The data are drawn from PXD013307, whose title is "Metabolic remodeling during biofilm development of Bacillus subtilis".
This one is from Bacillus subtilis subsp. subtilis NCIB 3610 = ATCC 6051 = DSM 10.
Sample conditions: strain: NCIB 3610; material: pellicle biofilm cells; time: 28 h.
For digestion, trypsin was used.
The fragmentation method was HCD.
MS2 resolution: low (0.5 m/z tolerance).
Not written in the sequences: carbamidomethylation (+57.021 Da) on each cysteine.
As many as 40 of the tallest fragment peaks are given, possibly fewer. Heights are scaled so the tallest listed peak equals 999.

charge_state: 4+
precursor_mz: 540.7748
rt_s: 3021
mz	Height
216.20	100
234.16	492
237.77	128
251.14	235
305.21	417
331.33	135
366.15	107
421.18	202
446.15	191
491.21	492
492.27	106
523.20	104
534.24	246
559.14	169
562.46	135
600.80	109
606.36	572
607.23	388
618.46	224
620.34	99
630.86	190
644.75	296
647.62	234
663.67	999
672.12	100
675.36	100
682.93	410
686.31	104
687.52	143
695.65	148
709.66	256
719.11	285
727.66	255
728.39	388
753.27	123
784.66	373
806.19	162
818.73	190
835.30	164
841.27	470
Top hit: NDLHLLESDRTLFDWASK
Confidence: firm
Mods: none; Elemental formula: C96H146N26O31; Mass error: +2.5 ppm; Matched intensity: 48%; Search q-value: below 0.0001; From protein: Putative NAD(P)H nitroreductase YfkO (yfkO, O34475); Observed mass: 2159.070 Da; Residues whose order the peaks leave open: D2-H4, L6-E7, S8-D9, R10-L12, S17-K18
Marked peaks: 234.16 = y_2 +SK | 305.21 = y_3 +A | 491.21 = y_4 +W | 606.36 = y_5 +D | 753.27 = y_6 +F | 562.46 = y_9++ +RTL | 663.67 = y_11++ +SD | 784.66 = y_13++ +LE | 841.27 = y_14++ +L | 682.93 = y_17+++ +DLH | 216.20 = y_2-H2O | 835.30 = b_7 or b_14++ | 492.27 = y_4 iso1